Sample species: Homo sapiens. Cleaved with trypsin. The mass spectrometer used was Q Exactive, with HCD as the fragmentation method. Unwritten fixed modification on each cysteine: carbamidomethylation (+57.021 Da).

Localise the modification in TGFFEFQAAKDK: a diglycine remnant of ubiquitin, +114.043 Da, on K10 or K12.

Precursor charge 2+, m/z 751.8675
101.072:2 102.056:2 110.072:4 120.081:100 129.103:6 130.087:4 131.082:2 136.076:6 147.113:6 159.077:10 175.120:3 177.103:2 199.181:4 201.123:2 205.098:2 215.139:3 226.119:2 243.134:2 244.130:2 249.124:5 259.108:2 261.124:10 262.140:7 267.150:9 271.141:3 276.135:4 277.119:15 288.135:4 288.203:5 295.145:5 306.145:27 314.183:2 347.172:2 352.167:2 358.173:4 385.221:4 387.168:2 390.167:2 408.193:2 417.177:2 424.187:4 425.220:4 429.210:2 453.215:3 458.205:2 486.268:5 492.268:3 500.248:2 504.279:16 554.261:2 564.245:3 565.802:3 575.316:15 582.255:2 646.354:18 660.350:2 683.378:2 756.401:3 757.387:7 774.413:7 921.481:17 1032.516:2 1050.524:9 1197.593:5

Localization to K10 is in line with y1 at 147.113 and y2 at 262.140; localization to K12 is not. The peptide is TGFFEFQAAK[GG]DK, with the modification on K10.

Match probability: 99%
Fragment assignments: 147.113: y1, 262.140: y2, 504.279: y3, 575.316: y4, 646.354: y5, 774.413: y6, 921.481: y7, 1050.524: y8, 1197.593: y9, 159.077: b2, 306.145: b3, 453.215: b4, 582.255: b5, 129.103: y1-H2O, 130.087: y1-NH3, 244.130: y2-H2O, 486.268: y3-H2O, 756.401: y6-H2O, 757.387: y6-NH3, 1032.516: y8-H2O, 288.135: b3-H2O, 564.245: b5-H2O, 131.082: a2, 425.220: a4, 554.261: a5, 177.103: internal GF-CO, 205.098: internal GF, 249.124: internal FE-CO, 259.108: internal FE-H2O, 267.150: internal FF-CO, 271.141: internal QAA, 276.135: internal FQ, 277.119: internal FE, 295.145: internal FF, 314.183: internal AK[GG], 347.172: internal FQA, 352.167: internal GFF, 358.173: internal K[GG]D, 385.221: internal AAK[GG], 424.187: internal FFE, 429.210: internal AK[GG]D, 500.248: internal AAK[GG]D, 101.072: immonium Q, 102.056: immonium E, 120.081: immonium F